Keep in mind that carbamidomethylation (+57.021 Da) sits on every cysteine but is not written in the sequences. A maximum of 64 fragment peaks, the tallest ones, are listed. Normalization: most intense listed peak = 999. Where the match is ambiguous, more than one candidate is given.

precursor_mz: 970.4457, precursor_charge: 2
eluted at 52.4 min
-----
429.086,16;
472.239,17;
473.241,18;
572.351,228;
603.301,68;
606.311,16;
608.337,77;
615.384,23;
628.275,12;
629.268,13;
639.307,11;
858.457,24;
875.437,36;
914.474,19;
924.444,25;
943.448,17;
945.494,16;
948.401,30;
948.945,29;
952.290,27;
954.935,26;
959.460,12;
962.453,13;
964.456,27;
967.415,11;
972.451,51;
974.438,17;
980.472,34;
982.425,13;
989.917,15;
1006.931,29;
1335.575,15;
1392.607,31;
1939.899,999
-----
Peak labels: [(1335.575, "y11"), (1392.607, "b13"), (1939.899, "parent")]
Possible sequences:
1) IVATYGPACSEENIMER, 0.60
Precursor neutral mass: 1938.877 Da

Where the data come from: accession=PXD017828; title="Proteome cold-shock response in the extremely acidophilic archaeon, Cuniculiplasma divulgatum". Sampled organism(s): Cuniculiplasma divulgatum. Experimental condition: strain: S5 (JCM 30642T); material: cells; medium: modified DSMZ medium 88. The proteins had been digested by trypsin.